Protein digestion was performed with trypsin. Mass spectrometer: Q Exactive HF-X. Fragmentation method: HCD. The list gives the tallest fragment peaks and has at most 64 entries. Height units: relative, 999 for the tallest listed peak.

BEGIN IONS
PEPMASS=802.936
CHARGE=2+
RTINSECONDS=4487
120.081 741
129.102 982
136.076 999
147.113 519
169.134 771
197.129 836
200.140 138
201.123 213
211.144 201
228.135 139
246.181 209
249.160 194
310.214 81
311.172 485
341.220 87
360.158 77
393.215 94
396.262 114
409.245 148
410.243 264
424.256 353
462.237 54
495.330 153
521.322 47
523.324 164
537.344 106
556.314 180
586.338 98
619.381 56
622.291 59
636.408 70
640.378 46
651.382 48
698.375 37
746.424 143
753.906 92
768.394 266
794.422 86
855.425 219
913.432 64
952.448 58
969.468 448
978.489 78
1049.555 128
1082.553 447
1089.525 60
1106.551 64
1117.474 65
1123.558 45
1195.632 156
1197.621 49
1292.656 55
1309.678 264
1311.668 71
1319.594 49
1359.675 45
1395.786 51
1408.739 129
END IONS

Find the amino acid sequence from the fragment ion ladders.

The neutral mass is 1603.857 Da for the 2+ precursor at m/z 802.936.

Reading the y ions from the C-terminus, with water plus a proton (19.018) as the start:
y1 147.113: +128.095 = K
y2 246.181: +99.068 = V
y3 409.245: +163.064 = Y
y4 556.314: +147.069 = F
y6 768.394: +212.080 = a gap consistent with D + P
y7 855.425: +87.031 = S
y8 969.468: +114.043 = N
y9 1082.553: +113.085 = L/I
y10 1195.632: +113.079 = L/I
y11 1309.678: +114.046 = N
y12 1408.739: +99.061 = V
What remains between the final y ion and the whole peptide (MH+)? 196.13 = a gap consistent with P + V

The b-ion series, read from the N-terminus, with a start of 1.007 (one proton):
b2 197.129: +196.122 = a gap consistent with P + V
b4 410.243: +213.114 = a gap consistent with G + R, or N + V
b5 523.324: +113.081 = L/I
b6 636.408: +113.084 = L/I
b ion 1049.555: +413.147 = residues left unassigned

Together the steps give {196.122}VNLLNS{212.080}FYVK, with each open stretch written as its mass. Leu and Ile weigh the same, so both are written L.

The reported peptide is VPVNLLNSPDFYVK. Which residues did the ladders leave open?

The gap of 196.122 is VP, calculated 196.121.
The gap of 212.080 is PD, calculated 212.080.
Calculated mass 1603.861 Da; observed 1603.857 Da.

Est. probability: 99%
Explained peaks:
mz,ion
136.08,immonium Y
129.10,y1-H2O
197.13,b2
169.13,a2
120.08,immonium F
147.11,y1
311.17,internal PVN
969.47,y8
1082.55,y9
424.26,internal PVNL
768.39,y6
1309.68,y11
410.24,b4
855.43,y7
246.18,y2
556.31,y4
523.32,b5
1195.63,y10
495.33,a5
409.25,y3
228.14,internal NL
200.14,internal NL-CO
1408.74,y12
1049.56,b10
393.22,b4-NH3
341.22,internal NLL
794.42,p-NH3(2+)
360.16,internal PDF
636.41,b6
622.29,internal PDFYV
952.45,y8-NH3
619.38,b6-NH3
1292.66,y11-NH3
651.38,internal PVNLLN